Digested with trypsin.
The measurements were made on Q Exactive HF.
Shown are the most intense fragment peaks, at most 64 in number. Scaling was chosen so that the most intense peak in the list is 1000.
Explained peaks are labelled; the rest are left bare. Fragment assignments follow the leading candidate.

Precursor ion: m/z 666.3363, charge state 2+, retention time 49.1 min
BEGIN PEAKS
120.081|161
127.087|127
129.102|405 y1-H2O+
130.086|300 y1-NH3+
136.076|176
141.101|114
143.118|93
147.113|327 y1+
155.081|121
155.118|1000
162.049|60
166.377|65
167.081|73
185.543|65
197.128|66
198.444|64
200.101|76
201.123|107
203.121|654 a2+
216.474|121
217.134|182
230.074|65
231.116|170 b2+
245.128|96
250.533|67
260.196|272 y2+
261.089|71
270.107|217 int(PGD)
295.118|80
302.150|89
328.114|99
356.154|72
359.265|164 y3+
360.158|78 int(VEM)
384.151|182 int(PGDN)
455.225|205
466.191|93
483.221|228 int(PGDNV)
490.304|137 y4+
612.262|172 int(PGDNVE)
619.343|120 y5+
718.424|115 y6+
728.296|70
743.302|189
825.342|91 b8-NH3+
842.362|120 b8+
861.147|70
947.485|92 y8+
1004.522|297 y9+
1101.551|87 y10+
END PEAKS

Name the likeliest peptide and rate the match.
* VMPGDNVEMVLK - 99%

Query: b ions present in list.
b2 and b8.

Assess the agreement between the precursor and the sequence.
From the calculated m/z, 666.3385, an error of -3.3 ppm follows.

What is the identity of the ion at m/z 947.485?
The peak at m/z 947.485 is y8+: the last 8 residues (DNVEMVLK), charge 1+.